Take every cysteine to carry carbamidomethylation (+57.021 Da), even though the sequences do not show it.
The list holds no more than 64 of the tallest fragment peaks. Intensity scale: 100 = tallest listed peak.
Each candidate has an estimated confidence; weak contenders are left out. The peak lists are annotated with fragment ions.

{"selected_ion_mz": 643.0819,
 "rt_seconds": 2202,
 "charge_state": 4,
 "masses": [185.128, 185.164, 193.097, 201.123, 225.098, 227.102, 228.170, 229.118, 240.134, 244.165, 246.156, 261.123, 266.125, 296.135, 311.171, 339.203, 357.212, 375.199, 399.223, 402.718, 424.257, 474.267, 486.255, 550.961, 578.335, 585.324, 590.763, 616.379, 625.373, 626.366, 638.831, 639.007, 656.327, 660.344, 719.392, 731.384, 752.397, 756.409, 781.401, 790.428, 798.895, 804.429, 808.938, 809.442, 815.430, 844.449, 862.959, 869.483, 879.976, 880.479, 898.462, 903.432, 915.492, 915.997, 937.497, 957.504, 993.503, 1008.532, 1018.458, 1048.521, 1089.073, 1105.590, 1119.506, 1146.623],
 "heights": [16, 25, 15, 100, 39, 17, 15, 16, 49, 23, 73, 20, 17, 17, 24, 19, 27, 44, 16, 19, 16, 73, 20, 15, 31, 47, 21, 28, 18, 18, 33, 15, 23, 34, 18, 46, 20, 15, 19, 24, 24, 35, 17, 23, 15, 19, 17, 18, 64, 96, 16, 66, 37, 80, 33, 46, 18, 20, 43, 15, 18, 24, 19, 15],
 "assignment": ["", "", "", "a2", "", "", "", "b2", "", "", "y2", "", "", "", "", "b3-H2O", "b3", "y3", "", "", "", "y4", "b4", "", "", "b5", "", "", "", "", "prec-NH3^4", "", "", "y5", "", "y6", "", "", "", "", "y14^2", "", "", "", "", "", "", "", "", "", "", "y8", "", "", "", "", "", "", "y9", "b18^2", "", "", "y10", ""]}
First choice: DIKEVPYKIVQHTN(+0.98)GDAWVEAR (99%)
Molecular formula: C115H177N31O36; Bonds covered: 13 of 21; Protein match: Iron-sulfur cluster biogenesis chaperone, mitochondrial (CTHT_0033740, G0S5V3); Protein's organism: Chaetomium thermophilum; Neutral mass: 2568.298 Da; Order not shown by the fragments: D1-I2, P6-K8, I9-H12, G15-D16, A21-R22

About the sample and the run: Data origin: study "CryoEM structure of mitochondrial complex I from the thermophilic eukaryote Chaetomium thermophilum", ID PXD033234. Derived from Thermochaetoides thermophila. Sample conditions: material: purified mitochondrial complex I. Enzyme: trypsin. Peptides were fragmented with HCD and the spectra were recorded on Orbitrap Fusion Lumos.